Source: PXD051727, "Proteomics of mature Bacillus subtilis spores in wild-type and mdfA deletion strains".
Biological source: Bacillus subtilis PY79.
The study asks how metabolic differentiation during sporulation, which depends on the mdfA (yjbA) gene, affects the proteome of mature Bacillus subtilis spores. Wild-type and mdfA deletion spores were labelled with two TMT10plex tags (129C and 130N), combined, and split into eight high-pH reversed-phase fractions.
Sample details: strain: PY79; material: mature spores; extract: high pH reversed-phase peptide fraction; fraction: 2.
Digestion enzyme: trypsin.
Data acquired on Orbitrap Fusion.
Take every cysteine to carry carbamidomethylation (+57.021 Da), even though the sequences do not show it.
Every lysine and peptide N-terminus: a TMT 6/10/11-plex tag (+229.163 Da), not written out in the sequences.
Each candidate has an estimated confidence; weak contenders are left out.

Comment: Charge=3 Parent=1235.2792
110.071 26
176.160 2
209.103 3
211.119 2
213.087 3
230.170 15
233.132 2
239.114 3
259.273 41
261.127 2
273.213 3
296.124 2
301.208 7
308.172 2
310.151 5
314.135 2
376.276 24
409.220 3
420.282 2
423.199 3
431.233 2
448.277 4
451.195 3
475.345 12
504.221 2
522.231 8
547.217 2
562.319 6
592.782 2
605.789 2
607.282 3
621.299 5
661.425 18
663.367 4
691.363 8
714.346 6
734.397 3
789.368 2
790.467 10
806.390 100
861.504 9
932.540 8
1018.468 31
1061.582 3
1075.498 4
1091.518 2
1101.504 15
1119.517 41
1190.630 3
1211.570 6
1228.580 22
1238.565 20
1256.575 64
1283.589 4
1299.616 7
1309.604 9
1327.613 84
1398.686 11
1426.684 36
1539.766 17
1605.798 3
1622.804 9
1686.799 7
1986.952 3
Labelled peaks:
mz,ion
376.276,y1 +K
475.345,y2 +V
661.425,y3 +W
790.467,y4 +E
861.504,y5 +A
932.540,y6 +A
1061.582,y7 +E
1190.630,y8 +E
1605.798,y13
301.208,b1 +A
448.277,b2 +F
562.319,b3 +N
691.363,b4 +E
806.390,b5 +D
1018.468,b7 +PD
1119.517,b8 +T
1256.575,b9 +H
1327.613,b10 +A
1426.684,b11 +V
1539.766,b12 +I
1686.799,b13 +M(ox)
789.368,b5-NH3
1101.504,b8-H2O
1238.565,b9-H2O
1309.604,b10-H2O
1622.804,b13-CH4SO
273.213,a1
420.282,a2
663.367,a4
1091.518,a8
1228.580,a9
1299.616,a10
1398.686,a11
209.103,internal-HA
211.119,internal-TH-CO
213.087,internal-DP
233.132,internal-IM(ox)-CO
239.114,internal-TH
261.127,internal-IM(ox)
296.124,internal-PDT-H2O
308.172,internal-HAV
310.151,internal-THA
314.135,internal-PDT
409.220,internal-THAV
431.233,internal-AVIM(ox)
451.195,internal-PDTH
522.231,internal-PDTHA
621.299,internal-PDTHAV
110.071,Imm-H
230.170,intact tag
What it could be:
* AFNEDPDTHAVIM(ox)IGEIGGTAEEEAAEWVK (99%)
Modifications: oxidation on M13 | Elemental formula: C157[13C]8H253N37[15N]2O55S | Monoisotopic mass: 3702.8129 Da | Precursor mass error: +0.8 ppm | Backbone bonds with an ion: 21 of 29 | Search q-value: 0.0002 | Source protein: Succinate--CoA ligase [ADP-forming] subunit alpha (sucD, P80865) | Protein positions: 194-223 | Protein's organism: Bacillus subtilis | Observed mass: 3702.816 Da